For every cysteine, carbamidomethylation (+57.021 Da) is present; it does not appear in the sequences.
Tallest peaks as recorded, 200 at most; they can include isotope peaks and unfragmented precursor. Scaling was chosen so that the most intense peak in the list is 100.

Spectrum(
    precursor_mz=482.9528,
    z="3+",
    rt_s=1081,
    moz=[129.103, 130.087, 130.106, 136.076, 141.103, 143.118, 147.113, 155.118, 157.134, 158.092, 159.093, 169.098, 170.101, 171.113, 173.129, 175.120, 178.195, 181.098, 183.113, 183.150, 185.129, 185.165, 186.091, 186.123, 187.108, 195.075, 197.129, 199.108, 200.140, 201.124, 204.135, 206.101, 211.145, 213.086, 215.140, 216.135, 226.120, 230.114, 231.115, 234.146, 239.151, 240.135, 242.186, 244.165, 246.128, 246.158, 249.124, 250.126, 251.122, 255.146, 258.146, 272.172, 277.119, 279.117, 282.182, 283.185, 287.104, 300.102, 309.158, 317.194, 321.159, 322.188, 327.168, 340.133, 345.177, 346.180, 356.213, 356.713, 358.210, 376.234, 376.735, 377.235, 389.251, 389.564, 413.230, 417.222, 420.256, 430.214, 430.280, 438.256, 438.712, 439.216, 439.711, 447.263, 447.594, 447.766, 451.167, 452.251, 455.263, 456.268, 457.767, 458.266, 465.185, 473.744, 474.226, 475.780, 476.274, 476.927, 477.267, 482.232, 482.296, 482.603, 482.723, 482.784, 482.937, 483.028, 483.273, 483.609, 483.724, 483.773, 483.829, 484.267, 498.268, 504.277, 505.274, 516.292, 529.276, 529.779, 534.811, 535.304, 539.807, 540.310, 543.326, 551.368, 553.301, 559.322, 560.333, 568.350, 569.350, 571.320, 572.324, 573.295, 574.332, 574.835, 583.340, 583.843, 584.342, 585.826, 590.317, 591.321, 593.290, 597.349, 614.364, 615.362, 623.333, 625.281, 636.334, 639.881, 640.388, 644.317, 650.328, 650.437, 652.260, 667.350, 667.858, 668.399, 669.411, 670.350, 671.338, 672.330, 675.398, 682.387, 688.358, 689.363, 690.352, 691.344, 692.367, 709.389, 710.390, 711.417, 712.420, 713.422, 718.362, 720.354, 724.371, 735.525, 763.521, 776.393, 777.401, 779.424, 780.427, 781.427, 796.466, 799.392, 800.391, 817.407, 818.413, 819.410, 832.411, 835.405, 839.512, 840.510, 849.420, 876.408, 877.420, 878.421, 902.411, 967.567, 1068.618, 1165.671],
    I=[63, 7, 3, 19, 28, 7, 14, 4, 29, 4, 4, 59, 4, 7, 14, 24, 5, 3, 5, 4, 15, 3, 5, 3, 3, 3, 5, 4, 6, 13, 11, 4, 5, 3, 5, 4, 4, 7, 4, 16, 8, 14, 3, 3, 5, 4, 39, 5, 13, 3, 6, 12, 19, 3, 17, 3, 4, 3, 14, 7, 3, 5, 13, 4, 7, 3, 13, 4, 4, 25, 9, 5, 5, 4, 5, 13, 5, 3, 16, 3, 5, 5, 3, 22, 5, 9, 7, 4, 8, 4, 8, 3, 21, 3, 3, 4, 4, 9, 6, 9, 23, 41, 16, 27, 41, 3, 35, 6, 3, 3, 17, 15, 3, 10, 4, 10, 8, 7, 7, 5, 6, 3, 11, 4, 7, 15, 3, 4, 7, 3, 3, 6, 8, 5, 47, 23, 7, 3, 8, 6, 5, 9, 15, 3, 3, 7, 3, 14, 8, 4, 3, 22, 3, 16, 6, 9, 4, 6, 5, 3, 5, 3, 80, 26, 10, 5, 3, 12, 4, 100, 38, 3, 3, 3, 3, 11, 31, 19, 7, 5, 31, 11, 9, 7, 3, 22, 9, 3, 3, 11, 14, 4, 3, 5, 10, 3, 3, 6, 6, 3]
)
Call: PALPTQKPAGTLPR
Probability: 0.99
PTMs: none
Elemental formula: C65H111N19O18
Mass error: +0.8 ppm
Share of listed intensity explained: 27%
Bonds covered: 11 of 13
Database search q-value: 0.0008
Organism: Homo sapiens
Annotated peaks: 141.103 = a2+, 158.092 = y1-NH3+, 169.098 = b2+, 170.101 = b2+ iso1, 175.120 = y1+, 226.120 = internal PAG, 230.114 = internal AGT, 255.146 = y2-NH3+, 272.172 = y2+, 282.182 = b3+, 283.185 = b3+ iso1, 309.158 = internal PTQ-H2O, 327.168 = internal PTQ, 356.213 = y7++, 356.713 = y7++ iso1, 358.210 = internal TQK, 420.256 = y8++, 455.263 = internal PTQK, 456.268 = internal PTQK iso1, 475.780 = y9-NH3++, 534.811 = y10++, 543.326 = y5+, 574.332 = y11-H2O++, 574.835 = y11-H2O++ iso1, 583.340 = y11++, 583.843 = y11++ iso1, 584.342 = y11++ iso2, 614.364 = y6+, 615.362 = y6+ iso1, 639.881 = y12++, 640.388 = y12++ iso1, 675.398 = y13++, 711.417 = y7+, 712.420 = y7+ iso1, 713.422 = y7+ iso2, 839.512 = y8+, 840.510 = y8+ iso1, 967.567 = y9+, 1068.618 = y10+, 1165.671 = y11+

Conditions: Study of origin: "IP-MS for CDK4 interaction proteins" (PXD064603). Sample organism: Homo sapiens. Sample details: strain: HEK-293T; material: cells; genotype: Flag empty vector; treatment: anti-Flag immunoprecipitation; time: 48 h after transfection; extract: Flag M2-agarose pull-down, SDS-PAGE. Proteins were subjected to digestion with trypsin. Spectra were acquired by HCD fragmentation; the instrument was Orbitrap Fusion Lumos.